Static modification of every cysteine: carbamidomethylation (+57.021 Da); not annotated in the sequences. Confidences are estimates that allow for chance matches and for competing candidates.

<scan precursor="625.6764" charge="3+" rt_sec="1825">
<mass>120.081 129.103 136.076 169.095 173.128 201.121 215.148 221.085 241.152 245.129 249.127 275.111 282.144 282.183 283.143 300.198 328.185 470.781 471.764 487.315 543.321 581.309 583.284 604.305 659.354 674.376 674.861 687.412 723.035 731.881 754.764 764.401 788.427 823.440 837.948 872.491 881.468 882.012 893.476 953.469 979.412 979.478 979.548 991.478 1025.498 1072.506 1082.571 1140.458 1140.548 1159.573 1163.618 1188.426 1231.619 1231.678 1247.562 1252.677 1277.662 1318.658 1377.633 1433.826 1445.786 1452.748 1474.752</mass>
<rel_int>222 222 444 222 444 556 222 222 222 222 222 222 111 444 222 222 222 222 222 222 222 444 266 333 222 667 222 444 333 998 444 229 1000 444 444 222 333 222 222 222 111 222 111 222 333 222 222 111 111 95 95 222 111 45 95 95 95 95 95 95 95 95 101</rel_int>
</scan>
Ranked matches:
1. LSVIDVSPIFAECIRR	highly likely
Calculated monoisotopic mass: 1874.0084 Da
Precursor mass error: -0.6 ppm
Intensity explained: 37%
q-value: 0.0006
Neutral mass: 1874.007 Da
Order taken from the database: V6-S7, P8-R16
Annotated peaks:
mz,ion
120.081,imm(F)
173.128,a2
201.121,b2
282.183,b3-H2O
300.198,b3
328.185,int VID
581.309,y9++
674.376,y11++
731.881,y12++
788.427,y13++
837.948,y14++
881.468,y15++
1231.619,y10-NH3

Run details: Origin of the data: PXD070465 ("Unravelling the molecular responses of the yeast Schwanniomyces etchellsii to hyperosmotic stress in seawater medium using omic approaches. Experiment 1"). Sample conditions: organism: Schwanniomyces etchellsii; strain: CECT 11406; material: yeast cells. Proteins were cut into peptides with trypsin. MS/MS acquired on TripleTOF 6600+.